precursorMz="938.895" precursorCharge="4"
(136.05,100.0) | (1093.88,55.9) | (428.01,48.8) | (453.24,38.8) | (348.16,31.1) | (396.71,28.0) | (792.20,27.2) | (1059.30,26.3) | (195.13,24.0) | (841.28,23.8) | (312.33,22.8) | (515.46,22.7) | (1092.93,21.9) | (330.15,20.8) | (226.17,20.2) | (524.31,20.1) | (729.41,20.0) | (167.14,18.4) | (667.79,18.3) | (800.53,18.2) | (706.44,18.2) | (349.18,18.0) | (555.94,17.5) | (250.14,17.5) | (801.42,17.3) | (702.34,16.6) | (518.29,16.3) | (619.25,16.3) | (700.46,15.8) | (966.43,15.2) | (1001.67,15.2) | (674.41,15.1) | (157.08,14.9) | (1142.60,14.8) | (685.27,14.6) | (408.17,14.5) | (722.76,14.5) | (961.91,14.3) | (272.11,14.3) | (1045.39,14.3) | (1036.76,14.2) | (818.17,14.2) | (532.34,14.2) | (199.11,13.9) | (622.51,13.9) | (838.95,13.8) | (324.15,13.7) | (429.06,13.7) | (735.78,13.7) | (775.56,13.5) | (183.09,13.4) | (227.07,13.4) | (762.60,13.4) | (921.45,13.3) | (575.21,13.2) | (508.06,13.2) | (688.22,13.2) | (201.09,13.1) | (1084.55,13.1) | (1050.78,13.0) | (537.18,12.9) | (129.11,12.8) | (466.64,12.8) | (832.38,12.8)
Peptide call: unknown
Measured neutral mass: 3751.551 Da

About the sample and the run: Sample: Mus musculus. Measured on Orbitrap Fusion Lumos. Fragment masses are of low resolution, good to about 0.5 m/z.